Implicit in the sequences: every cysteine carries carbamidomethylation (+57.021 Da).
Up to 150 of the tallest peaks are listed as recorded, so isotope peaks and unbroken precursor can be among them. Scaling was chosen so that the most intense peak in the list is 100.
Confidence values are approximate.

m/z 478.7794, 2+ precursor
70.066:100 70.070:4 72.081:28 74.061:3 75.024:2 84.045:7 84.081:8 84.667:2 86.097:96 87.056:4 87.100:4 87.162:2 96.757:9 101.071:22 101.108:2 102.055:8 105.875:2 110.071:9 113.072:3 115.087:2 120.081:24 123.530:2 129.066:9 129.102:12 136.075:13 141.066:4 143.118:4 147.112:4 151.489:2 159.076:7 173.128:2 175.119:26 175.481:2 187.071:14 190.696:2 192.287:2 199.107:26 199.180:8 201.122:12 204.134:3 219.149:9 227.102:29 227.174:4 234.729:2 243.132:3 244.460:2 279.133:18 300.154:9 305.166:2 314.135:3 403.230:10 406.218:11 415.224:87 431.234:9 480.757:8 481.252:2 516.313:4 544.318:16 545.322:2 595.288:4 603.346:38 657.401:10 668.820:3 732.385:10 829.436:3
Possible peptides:
* GELLLQQR, probability 95%
PTMs: none
Calculated monoisotopic mass: 955.5451 Da
Precursor mass error: -0.9 ppm
Explained intensity: 29%
Bonds covered: 5 of 7
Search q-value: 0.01
Precursor neutral mass: 955.544 Da
Marked peaks: 84.045 immonium E-H2O, 86.097 immonium L/I, 87.100 immonium L/I 13C, 101.071 immonium Q, 102.055 immonium E, 159.076 a2+, 175.119 y1+, 187.071 b2+, 300.154 b3+, 431.234 y3+, 544.318 y4+, 545.322 y4+ 13C, 657.401 y5+
Apparently also in the isolation window: GAPESILDR, 2+, precursor 479.25. Ions: 129.066 b2+, 403.230 y3+, 516.313 y4+, 603.346 y5+, 732.385 y6+, 829.436 y7+

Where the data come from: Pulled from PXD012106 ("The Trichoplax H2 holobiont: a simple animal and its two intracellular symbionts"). Species: Trichoplax sp. H2. Cleavage enzyme: trypsin. The mass spectrometer used was Q Exactive, with HCD as the fragmentation method.